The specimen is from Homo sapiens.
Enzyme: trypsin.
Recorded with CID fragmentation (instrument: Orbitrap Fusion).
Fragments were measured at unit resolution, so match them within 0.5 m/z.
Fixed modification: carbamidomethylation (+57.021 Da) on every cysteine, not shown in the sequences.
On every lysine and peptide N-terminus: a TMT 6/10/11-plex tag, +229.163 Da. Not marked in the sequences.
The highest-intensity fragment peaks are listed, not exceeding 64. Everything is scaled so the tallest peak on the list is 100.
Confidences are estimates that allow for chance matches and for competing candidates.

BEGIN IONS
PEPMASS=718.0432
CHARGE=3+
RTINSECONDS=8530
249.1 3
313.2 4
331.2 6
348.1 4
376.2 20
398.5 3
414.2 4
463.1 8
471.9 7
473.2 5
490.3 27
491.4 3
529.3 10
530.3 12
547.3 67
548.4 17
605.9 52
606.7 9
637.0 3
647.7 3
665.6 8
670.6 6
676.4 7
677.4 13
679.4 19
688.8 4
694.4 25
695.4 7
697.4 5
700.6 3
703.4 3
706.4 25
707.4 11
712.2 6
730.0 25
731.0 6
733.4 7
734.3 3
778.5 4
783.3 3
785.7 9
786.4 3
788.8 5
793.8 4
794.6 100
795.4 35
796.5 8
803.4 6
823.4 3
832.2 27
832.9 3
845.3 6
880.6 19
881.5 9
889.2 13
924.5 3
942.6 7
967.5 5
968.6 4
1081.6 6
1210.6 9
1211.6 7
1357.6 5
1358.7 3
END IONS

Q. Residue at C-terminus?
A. Residue: lysine (K).

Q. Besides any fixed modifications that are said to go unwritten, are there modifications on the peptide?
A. No, none to report.

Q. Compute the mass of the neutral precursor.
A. Neutral mass = 3 × (m/z − 1.00728) = 2151.108 Da.

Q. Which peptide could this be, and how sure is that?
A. IADFGFSNEFTFGNK
Probability correct: 99%

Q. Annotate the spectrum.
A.
y1+	376.2
b2+	414.2
y6++	471.9
y2+	490.3
y2+ M+1	491.4
b3+	529.3
y3-NH3+	530.3
y3+	547.3
y3+ M+1	548.4
b9++	605.9
y9++	637.0
y4-NH3+	677.4
b10++	679.4
y4+	694.4
y4+ M+1	695.4
b11++ or y11-H2O++	730.0
b5+	733.4
b5+ M+1	734.3
y5-NH3+	778.5
b12-H2O++	794.6
y5+	795.4
y5+ M+1	796.5
b13++	832.2
b6+	880.6
b6+ M+1	881.5
b14++	889.2
y6-H2O+	924.5
y6+	942.6
b7+	967.5
b8+	1081.6
b9+	1210.6
b9+ M+1	1211.6
b10+	1357.6
b10+ M+1	1358.7

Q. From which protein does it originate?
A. Serine/threonine-protein kinase MARK2 (MARK2, Q7KZI7), residues 191 to 205.

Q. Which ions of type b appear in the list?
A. b2, b3, b5, b6, b7, b8, b9, b10, b13 and b14.

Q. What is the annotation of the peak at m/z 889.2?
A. You are looking at b14++ at m/z 889.2, which corresponds to the first 14 residues (IADFGFSNEFTFGN), charge 2+.